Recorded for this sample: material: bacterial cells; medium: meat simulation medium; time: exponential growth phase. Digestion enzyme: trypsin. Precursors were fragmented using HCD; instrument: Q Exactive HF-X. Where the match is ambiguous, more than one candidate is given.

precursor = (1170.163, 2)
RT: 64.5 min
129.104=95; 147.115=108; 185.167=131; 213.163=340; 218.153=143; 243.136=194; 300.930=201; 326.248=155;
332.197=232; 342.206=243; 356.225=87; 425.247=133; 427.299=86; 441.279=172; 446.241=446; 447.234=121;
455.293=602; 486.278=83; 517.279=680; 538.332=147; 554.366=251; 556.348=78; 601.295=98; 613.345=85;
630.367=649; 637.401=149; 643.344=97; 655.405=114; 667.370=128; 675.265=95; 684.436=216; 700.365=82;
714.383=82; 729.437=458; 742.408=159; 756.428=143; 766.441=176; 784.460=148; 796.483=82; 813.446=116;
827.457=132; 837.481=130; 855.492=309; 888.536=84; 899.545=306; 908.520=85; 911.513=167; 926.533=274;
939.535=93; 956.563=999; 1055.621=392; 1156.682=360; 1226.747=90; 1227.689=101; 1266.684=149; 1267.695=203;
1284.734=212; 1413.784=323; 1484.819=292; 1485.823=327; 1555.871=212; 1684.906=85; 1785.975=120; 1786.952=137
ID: VIIEVTEAAEQTVGGIVLANNAK
Estimated confidence: 99%
Mods: none
Monoisotopic mass: 2338.2744 Da
Matched intensity: 78%
Observed mass: 2338.311 Da
Order not shown by the fragments: V1-I2, G15-I16
Ion assignments: 129.10 y1-H2O | 147.12 y1 | 185.17 a2 | 213.16 b2 | 218.15 y2 | 243.14 int(IE) | 326.25 b3 | 332.20 y3 | 342.21 int(IEV) | 356.23 int(IIE) | 427.30 a4 | 446.24 y4 | 455.29 b4 | 517.28 y5 | 554.37 b5 | 613.35 y6-NH3 | 630.37 y6 | 637.40 b6-H2O | 655.41 b6 | 729.44 y7 | 766.44 b7-H2O | 784.46 b7 | 837.48 b8-H2O | 855.49 b8 | 899.55 y9 | 908.52 b9-H2O | 926.53 b9 | 939.54 y10-NH3 | 956.56 y10 | 1055.62 y11 | 1156.68 y12 | 1266.68 b12-H2O | 1267.70 b12-H2O iso1 | 1284.73 y13 | 1413.78 y14 | 1484.82 y15 | 1485.82 y15 iso1 | 1555.87 y16 | 1684.91 y17 | 1785.98 y18